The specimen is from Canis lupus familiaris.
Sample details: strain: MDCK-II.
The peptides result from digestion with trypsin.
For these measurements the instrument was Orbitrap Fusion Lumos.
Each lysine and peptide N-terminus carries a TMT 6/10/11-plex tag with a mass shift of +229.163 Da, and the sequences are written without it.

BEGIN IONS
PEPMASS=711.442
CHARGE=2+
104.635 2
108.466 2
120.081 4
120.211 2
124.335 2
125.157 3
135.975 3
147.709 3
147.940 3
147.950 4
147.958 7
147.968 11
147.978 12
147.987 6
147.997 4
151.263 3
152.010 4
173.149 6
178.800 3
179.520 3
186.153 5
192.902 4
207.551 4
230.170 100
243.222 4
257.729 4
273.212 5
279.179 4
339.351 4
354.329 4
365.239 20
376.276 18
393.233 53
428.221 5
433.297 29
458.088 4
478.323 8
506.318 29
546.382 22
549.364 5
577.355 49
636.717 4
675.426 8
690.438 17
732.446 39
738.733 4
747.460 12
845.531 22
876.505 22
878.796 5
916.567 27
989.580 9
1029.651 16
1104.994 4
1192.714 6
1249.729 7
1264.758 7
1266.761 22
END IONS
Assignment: YIAIGELGK (near certain)
Elemental formula: C61[13C]8H114N12[15N]2O17
Calculated mass: 1420.8695 Da
Bond coverage: 8 of 8
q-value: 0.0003
Precursor neutral mass: 1420.869 Da
Residues whose order the peaks leave open: none
Peak annotations:
376.276 y1
433.297 y2
546.382 y3
675.426 y4
732.446 y5
845.531 y6
916.567 y7
1029.651 y8
393.233 b1
506.318 b2
577.355 b3
690.438 b4
747.460 b5
876.505 b6
989.580 b7
365.239 a1
478.323 a2
549.364 a3
230.170 whole tag